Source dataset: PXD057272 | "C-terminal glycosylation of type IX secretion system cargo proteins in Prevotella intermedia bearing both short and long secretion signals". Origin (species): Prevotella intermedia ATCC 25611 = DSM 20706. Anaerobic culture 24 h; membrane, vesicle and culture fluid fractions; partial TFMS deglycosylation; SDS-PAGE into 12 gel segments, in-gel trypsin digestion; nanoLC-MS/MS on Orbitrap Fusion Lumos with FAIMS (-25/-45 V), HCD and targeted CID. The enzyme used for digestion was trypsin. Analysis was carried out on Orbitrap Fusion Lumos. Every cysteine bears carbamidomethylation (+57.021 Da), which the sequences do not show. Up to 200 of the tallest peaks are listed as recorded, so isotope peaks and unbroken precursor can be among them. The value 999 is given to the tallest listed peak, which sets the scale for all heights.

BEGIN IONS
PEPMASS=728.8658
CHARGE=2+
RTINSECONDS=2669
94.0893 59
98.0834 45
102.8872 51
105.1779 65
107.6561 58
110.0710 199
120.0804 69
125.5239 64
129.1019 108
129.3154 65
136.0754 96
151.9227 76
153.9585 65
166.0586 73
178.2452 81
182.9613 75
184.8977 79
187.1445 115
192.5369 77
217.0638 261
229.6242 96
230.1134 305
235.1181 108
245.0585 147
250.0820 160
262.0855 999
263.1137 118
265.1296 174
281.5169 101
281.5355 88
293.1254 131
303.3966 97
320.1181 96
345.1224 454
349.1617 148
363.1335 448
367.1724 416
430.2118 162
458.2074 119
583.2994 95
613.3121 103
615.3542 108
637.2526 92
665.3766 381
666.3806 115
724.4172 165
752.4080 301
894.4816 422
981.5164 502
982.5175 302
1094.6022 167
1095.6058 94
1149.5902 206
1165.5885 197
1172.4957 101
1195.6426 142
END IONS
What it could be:
#1 M[+15.9949]NTISPLAFVHPN [0.99]
Molecular formula: C65H101N17O19S; Monoisotopic mass: 1455.7180 Da; Precursor mass error: -0.7 ppm; Intensity explained: 59%; Bonds covered: 7 of 12; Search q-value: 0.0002; Measured neutral mass: 1455.717 Da; Termini: one end was not made by the enzyme
Assigned peaks: y2 230.1134, y3 367.1724, y5 613.3121, y8 894.4816, y9 981.5164, y10 1094.6022, y11 1195.6426, b2 262.0855, b3 363.1335, y3-H2O 349.1617, b2-NH3 245.0585, b3-H2O 345.1224, b4-H2O 458.2074, internal HP 235.1181, internal PLAFVH 665.3766, H immonium 110.0710, F immonium 120.0804, internal PLAFVH isotope 666.3806, y9 isotope 982.5175, y10 isotope 1095.6058